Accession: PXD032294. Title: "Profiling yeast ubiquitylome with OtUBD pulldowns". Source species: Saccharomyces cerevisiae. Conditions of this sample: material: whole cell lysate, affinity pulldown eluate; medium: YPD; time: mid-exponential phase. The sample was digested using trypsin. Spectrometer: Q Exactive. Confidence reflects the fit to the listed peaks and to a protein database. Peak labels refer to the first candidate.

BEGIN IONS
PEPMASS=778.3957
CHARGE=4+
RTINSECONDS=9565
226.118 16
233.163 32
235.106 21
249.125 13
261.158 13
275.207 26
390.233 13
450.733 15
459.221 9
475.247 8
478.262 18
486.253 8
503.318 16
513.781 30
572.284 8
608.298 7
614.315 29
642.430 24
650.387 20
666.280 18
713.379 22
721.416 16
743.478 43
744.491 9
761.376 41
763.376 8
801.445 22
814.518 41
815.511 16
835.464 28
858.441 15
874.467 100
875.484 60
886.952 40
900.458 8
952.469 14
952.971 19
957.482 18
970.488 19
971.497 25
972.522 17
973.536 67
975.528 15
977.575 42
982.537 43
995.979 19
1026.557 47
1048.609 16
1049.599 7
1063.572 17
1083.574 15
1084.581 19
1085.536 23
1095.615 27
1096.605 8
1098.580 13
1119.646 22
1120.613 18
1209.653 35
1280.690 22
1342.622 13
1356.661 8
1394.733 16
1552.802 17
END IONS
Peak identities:
mz,ion
233.163,a2
235.106,FS internal
261.158,b2
275.207,y2
390.233,y3
478.262,b9-H2O++
503.318,y4
650.387,y5
721.416,y6
761.376,b7
835.464,y7
858.441,y15++
874.467,b8
886.952,y16++
952.469,y17++
952.971,y17++ isotope
973.536,b9
982.537,y8
995.979,y18++
1095.615,y9
1120.613,b10
1209.653,y10
1280.690,y11
1394.733,y12
1552.802,y14
Possible sequences:
- FIGKEDALVFSMGYGTNANLFNAFLDKK 99%
Mods: none; Chemical formula: C144H216N34O41S; Mass error: -1.5 ppm; Bond coverage: 20 of 27; Order not fixed by the main ion series: F1-I2, G3-A7, G15-T16